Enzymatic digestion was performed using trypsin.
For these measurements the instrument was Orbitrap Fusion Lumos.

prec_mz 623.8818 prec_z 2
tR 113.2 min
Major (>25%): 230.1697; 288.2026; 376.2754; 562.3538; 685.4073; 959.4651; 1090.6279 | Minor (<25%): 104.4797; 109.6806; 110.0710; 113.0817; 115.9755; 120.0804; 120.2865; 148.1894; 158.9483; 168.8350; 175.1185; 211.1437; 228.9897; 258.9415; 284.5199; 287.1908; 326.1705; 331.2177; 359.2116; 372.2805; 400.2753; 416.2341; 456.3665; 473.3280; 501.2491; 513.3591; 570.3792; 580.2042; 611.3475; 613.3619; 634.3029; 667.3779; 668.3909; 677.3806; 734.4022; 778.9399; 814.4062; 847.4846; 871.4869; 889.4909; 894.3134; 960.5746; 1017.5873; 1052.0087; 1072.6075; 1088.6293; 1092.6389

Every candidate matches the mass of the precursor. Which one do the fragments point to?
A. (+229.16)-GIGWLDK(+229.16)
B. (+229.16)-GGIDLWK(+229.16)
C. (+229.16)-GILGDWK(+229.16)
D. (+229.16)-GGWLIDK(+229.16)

(+229.16)-GILGDWK(+229.16) (C). Number of matched b and y ions: 6 for A, 6 for B, 12 for C and 4 for D.

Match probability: 99%
Explained peaks:
- tag ion, 230.1697
- b1+, 287.1908
- a2+, 372.2805
- y1+, 376.2754
- b2+, 400.2753
- b3+, 513.3591
- y2+, 562.3538
- b4+, 570.3792
- y3+, 677.3806
- b5+, 685.4073
- y4+, 734.4022
- y5+, 847.4846
- b6+, 871.4869
- y6+, 960.5746